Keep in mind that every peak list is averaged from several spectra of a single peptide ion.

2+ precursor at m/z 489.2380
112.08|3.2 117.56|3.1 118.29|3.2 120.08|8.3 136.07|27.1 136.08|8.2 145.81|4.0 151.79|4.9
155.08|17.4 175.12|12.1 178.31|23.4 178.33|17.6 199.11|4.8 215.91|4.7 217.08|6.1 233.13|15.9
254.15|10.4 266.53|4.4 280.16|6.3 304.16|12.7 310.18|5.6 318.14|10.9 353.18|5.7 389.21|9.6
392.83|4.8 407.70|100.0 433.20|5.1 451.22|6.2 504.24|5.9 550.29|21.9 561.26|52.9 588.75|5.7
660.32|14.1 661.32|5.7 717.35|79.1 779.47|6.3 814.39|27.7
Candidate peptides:
1. YPGVGAEER: 99%
PTMs: none; Elemental formula: C42H64N12O15; Protein's organism: Escherichia coli
Peak annotations:
112.08: imm. R-NH3
136.07: imm. Y
155.08: internal PG
175.12: y1
233.13: a2
254.15: internal PGV
304.16: y2
318.14: b3
407.70: y8(2+)
433.20: y3
561.26: y5
660.32: y6
661.32: y6 13C
717.35: y7
814.39: y8

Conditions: Sample organism: Escherichia coli. Fragmentation mode: HCD.